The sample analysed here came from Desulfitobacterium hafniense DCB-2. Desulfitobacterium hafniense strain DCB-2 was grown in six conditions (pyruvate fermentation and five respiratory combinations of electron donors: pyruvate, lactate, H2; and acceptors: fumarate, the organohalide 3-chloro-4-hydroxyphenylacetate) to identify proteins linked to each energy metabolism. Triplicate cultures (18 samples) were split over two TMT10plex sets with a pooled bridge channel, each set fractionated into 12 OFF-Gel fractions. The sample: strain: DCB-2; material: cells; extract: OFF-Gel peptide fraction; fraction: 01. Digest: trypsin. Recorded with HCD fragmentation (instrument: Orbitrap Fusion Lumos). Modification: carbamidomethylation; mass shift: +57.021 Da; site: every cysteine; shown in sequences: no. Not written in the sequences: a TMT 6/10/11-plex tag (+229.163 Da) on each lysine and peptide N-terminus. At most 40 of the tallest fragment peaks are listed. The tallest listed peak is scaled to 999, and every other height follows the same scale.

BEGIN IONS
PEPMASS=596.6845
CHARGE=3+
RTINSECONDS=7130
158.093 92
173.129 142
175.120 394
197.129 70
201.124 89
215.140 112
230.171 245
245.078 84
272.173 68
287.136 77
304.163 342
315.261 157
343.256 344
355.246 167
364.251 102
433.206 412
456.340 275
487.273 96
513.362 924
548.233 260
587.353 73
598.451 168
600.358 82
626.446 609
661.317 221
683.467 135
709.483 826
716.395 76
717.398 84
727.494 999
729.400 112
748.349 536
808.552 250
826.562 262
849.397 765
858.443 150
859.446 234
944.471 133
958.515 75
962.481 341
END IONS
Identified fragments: 175.120 y1 +R; 304.163 y2 +E; 433.206 y3 +E; 548.233 y4 +D; 661.317 y5 +L; 748.349 y6 +S; 849.397 y7 +T; 962.481 y8 +L; 343.256 b1 +I; 456.340 b2 +I; 513.362 b3 +G; 626.446 b4 +I; 727.494 b5 +T; 826.562 b6 +V; 158.093 y1-17; 287.136 y2-17; 944.471 y8-18; 709.483 b5-18; 808.552 b6-18; 315.261 a1; 598.451 a4; 173.129 TV-28 internal; 197.129 IT-18 internal; 201.124 TV internal; 215.140 IT internal; 245.078 DE internal; 230.171 intact tag
Match: IIGITVLTSLDEER (firm, 99%)
Formula: C76[13C]4H139N18[15N]O26 | Monoisotopic mass: 1787.0243 Da | Matched intensity: 86% | Protein: Orotidine 5'-phosphate decarboxylase (pyrF, B8FT07) | Location: 126-139 | Organism: Desulfitobacterium hafniense | Observed mass: 1787.032 Da
Likely also present: EQLEEVLETLTPR [z=3] - 272.173 y2; 487.273 b2; 587.353 y5; 600.358 b3; 716.395 y6; 729.400 b4; 858.443 b5